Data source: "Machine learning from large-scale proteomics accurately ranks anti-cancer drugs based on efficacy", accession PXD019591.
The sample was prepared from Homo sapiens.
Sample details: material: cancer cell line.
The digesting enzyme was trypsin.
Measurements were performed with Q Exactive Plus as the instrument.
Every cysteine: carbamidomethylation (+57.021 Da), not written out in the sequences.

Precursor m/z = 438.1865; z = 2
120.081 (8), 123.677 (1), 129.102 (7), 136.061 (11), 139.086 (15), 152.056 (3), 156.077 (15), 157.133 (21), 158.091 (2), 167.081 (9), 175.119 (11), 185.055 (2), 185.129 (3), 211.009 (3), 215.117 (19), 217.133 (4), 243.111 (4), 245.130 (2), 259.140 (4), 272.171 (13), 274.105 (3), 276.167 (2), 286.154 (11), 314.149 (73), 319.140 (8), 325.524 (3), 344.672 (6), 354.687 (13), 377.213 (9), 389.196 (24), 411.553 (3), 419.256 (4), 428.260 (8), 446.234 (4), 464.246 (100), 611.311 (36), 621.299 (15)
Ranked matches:
  S[Phospho]PFSTTR, probability 99%
Mods: phosphorylation on S1
Chemical formula: C34H55N10O15P
Monoisotopic mass: 874.3586 Da
Precursor mass error: -0.2 ppm
Intensity explained: 63%
Bond coverage: 6 of 6
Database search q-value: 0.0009
Protein's organism: Homo sapiens
Order not shown by the fragments: none
Fragment ions:
  175.119 y1
  276.167 y2
  377.213 y3
  464.246 y4
  611.311 y5
  354.687 y6^2
  158.091 y1-NH3
  259.140 y2-NH3
  446.234 y4-H2O
  167.081 b2-H3PO4
  314.149 b3-H3PO4
  389.196 precursor-H3PO4^2
  217.133 int. PF-CO
  245.130 int. PF
  120.081 imm F